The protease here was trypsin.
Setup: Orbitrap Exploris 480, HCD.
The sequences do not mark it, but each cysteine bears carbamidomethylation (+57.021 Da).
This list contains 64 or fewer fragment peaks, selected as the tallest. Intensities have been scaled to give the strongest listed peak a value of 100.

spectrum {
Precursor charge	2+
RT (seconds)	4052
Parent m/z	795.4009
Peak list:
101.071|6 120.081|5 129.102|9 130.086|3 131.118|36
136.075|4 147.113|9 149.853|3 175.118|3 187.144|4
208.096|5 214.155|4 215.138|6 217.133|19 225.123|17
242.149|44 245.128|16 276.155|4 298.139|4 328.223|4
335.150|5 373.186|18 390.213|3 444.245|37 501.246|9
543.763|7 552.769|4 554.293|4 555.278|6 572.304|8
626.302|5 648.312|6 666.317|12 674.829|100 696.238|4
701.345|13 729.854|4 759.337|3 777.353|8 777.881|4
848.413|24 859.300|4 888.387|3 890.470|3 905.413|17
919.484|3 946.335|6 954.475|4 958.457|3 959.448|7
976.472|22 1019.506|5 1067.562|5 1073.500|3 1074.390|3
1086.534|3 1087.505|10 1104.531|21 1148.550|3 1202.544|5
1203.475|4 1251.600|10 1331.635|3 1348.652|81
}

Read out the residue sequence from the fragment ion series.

A neutral mass of 1588.787 Da follows from the precursor at m/z 795.4009 with charge 2+.

y ions, from the C-terminus, starting at water plus a proton (19.018):
y1 147.113: +128.095 = K
y2 276.155: +129.042 = E
y4 444.245: +168.090 = perhaps A + P (order unknown)
y5 572.304: +128.059 = Q
y6 701.345: +129.041 = E
y7 848.413: +147.068 = F
y8 976.472: +128.059 = Q
y9 1104.531: +128.059 = Q
y10 1251.600: +147.069 = F
y11 1348.652: +97.052 = P
From the end of the y ladder to the whole peptide (MH+): 241.14 = perhaps L/I + Q (order unknown)

The steps fix [241.14 Da]PFQQFEQ[168.090 Da]EK, where a mass stands for residues that they leave open.

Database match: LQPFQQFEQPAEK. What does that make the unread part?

- LQ: calculated 241.143, observed 241.14
- PA: calculated 168.090, observed 168.090
Total: 1588.789 Da calculated, 1588.787 Da from the precursor.

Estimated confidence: secure
What each peak is: 101.071: immonium Q, 120.081: immonium F, 129.102: y1-H2O, 130.086: y1-NH3, 147.113: y1, 214.155: a2, 217.133: int(PF-CO), 225.123: b2-NH3, 242.149: b2, 245.128: int(PF), 276.155: y2, 298.139: int(PAE), 373.186: int(QPF), 444.245: y4, 501.246: int(QPFQ), 543.763: y9-H2O++, 552.769: y9++, 554.293: y5-H2O, 555.278: y5-NH3, 572.304: y5, 626.302: y10++, 648.312: int(PFQQF), 666.317: y11-NH3++, 674.829: y11++, 701.345: y6, 729.854: y12-H2O++, 777.353: int(PFQQFE), 848.413: y7, 958.457: y8-H2O, 959.448: y8-NH3, 976.472: y8, 1087.505: y9-NH3, 1104.531: y9, 1251.600: y10, 1331.635: y11-NH3, 1348.652: y11